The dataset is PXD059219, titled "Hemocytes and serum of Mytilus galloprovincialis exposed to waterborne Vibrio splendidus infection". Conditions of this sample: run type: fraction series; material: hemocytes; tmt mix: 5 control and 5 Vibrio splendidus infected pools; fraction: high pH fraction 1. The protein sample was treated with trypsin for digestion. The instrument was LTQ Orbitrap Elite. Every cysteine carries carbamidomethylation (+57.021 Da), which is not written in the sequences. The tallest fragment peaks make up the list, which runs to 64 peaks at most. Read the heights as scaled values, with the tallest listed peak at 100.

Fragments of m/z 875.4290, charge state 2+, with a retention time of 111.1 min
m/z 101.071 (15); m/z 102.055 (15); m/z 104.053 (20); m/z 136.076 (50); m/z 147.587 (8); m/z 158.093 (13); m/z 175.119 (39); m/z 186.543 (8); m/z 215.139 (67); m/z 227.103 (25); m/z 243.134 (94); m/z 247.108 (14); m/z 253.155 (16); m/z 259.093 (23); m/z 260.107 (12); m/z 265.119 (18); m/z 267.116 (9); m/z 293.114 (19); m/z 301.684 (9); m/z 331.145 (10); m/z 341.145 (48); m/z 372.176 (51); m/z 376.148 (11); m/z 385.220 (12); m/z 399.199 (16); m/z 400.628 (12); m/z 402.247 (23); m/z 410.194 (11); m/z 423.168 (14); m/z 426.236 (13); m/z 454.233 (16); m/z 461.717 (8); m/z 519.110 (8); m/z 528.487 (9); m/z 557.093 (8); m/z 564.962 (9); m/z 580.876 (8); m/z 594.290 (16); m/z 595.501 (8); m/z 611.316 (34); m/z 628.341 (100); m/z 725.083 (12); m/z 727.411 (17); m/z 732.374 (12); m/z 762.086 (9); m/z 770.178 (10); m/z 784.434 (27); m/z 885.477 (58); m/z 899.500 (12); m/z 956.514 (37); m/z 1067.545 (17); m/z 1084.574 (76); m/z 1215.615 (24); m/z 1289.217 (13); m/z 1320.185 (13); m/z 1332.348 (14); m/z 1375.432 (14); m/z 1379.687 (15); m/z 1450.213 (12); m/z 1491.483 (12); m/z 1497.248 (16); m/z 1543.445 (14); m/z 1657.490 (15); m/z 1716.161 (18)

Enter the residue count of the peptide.
15 residues long.

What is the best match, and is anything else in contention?
LEEYMQATGVPENLR
Confidence: very high
Other possibilities: nothing close

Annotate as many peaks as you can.
Q immonium at 101.07 | E immonium at 102.06 | M immonium at 104.05 | Y immonium at 136.08 | y1-NH3+ at 158.09 | y1+ at 175.12 | a2+ at 215.14 | int PE at 227.10 | b2+ at 243.13 | int EE at 259.09 | int MQ at 260.11 | int EY-CO at 265.12 | int EY at 293.11 | int MQA at 331.15 | int PEN at 341.15 | b3+ at 372.18 | y3-NH3+ at 385.22 | y3+ at 402.25 | int YMQ at 423.17 | y5-NH3+ at 611.32 | y5+ at 628.34 | y6+ at 727.41 | y7+ at 784.43 | y8+ at 885.48 | y9+ at 956.51 | y10-NH3+ at 1067.55 | y10+ at 1084.57 | y11+ at 1215.62

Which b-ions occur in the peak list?
b2 and b3.

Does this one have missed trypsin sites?
It has none.

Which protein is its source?
Lipocalin/cytosolic fatty-acid binding domain-containing protein (MGAL_10B025853, A0A8B6GHC2), residues 15 to 29.